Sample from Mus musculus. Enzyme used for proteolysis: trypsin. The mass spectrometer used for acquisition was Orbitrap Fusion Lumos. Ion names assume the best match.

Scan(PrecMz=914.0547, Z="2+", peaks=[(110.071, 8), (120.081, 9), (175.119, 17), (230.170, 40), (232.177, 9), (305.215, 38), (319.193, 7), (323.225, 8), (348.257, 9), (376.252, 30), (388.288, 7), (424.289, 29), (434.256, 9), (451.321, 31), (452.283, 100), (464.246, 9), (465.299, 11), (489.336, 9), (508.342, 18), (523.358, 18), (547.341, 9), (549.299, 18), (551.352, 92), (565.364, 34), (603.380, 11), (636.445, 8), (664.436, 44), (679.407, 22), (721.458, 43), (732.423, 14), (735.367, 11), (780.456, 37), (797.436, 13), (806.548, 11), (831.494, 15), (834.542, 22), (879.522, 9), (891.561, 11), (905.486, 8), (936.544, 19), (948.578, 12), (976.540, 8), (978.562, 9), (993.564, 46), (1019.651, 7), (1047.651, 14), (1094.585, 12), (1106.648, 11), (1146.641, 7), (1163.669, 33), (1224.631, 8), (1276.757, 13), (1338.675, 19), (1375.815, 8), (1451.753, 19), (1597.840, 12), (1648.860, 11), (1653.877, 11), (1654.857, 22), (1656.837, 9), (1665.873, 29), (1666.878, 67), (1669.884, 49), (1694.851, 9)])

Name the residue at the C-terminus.
That is lysine (K).

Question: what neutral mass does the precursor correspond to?
Neutral mass = 2 × (m/z − 1.00728) = 1826.095 Da.

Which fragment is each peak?
y1 +K[+304.2071] at 451.321 | y2 +G at 508.342 | y3 +G at 565.364 | y4 +N at 679.407 | y5 +T at 780.456 | y6 +V at 879.522 | y7 +G at 936.544 | y8 +G at 993.564 | y9 +I at 1106.648 | y10 +G at 1163.669 | y11 +I at 1276.757 | y12 +V at 1375.815 | b1 +[+304.2071]-F at 452.283 | b2 +V at 551.352 | b3 +I at 664.436 | b4 +G at 721.458 | b5 +I at 834.542 | b6 +G at 891.561 | b7 +G at 948.578 | b8 +V at 1047.651 | y8-NH3 at 976.540 | y10-NH3 at 1146.641 | a1 at 424.289 | a2 at 523.358 | a3 at 636.445 | a5 at 806.548 | imm(F) at 120.081 | whole tag at 305.215

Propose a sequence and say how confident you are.
[+304.2071]-FVIGIGGVTNGGK[+304.2071]
Confidence: 99%

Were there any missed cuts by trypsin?
No missed cleavages.

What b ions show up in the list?
b1, b2, b3, b4, b5, b6, b7 and b8.